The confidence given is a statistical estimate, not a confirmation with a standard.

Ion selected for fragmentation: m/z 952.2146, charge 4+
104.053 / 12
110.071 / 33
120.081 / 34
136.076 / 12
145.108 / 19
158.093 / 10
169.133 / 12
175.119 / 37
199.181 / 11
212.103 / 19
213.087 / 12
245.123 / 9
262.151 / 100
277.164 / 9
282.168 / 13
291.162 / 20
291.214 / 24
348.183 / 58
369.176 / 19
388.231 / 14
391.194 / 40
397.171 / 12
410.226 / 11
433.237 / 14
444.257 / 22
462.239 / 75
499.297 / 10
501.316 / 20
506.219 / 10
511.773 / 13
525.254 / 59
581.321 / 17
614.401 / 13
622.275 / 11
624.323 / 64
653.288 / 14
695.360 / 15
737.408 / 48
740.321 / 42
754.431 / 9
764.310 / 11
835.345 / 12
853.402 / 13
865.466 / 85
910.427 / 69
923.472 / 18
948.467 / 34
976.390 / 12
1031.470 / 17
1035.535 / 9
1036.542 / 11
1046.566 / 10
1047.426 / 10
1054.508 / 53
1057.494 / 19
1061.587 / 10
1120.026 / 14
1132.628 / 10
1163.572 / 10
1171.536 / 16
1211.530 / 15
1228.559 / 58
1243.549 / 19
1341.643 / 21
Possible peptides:
- [iTRAQ4plex]-HQDVLQPVAGPGHWNDPDMLLIGNFGLSFDESR | 0.99
Calculated monoisotopic mass: 3804.8440 Da | Precursor mass error: -3.9 ppm | Explained intensity: 66% | Bond coverage: 23 of 32 | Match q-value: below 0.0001 | Source protein: Alpha-N-acetylgalactosaminidase (Naga, Q9QWR8) | Protein positions: 235-267 | Taxon: Mus musculus | Stretches of unproven order: P7-V8, G10-D16, P17-D18
Explained peaks:
mz,ion
175.119,y1
262.151,y2
391.194,y3
506.219,y4
653.288,y5
740.321,y6
853.402,y7
910.427,y8
1057.494,y9
1171.536,y10
1228.559,y11
1341.643,y12
282.168,b1
410.226,b2
525.254,b3
624.323,b4
737.408,b5
865.466,b6
433.237,b6^2
1061.587,b8
1132.628,b9
948.467,b16^2
1054.508,b18^2
1120.026,b19^2
158.093,y1-17
245.123,y2-17
1211.530,y11-17
212.103,internal-GPG
213.087,internal-DP
104.053,M immonium
110.071,H immonium
120.081,F immonium
145.108,intact tag

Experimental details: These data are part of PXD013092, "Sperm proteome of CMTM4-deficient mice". Derived from Mus musculus. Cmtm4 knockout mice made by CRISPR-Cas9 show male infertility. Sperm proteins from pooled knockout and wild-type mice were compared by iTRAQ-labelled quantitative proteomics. The sample: material: sperm; itraq mix: Cmtm4 knockout and wild type. Proteins were proteolysed with trypsin. Measurements were performed with Q Exactive as the instrument.